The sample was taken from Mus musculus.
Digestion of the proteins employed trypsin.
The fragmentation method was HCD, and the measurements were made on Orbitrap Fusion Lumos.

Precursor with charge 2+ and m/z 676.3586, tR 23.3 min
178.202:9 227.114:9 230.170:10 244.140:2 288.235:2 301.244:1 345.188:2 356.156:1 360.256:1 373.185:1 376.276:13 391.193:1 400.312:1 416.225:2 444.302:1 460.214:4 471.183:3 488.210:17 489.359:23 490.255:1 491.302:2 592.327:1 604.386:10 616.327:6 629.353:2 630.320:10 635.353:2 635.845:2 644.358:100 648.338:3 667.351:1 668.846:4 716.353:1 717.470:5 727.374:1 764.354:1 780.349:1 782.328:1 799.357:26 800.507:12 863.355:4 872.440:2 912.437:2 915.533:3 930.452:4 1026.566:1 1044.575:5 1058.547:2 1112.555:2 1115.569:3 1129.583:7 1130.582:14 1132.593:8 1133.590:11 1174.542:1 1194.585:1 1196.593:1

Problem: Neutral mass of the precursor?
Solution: The neutral mass is 1350.703 Da, from (m/z − 1.00728) × 2.

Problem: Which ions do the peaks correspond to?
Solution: y1 (376.276) | y2 (489.359) | y3 (604.386) | y4 (717.470) | b2 (244.140) | b3 (373.185) | b4 (488.210) | b7 (863.355) | y5-CH4SO (800.507) | y6-CH4SO (915.533) | y7-CH4SO (1044.575) | b2-NH3 (227.114) | b3-NH3 (356.156) | b4-NH3 (471.183) | b7-CH4SO (799.357) | b8-CH4SO (912.437) | a3 (345.188) | a4 (460.214) | p-CH4SO^2 (644.358) | p-H2O^2 (667.351) | tag ion (230.170)

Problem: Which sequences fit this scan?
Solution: SREDM(ox)IDIK(tmt) (confidence 0.99)

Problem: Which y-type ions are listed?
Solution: y1, y2, y3 and y4.

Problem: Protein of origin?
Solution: Ras-related protein Rab-6A (Rab6a, P35279), residues 184 to 192.

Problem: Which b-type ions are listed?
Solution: b2, b3, b4 and b7.

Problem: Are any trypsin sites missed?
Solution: 1: after R2.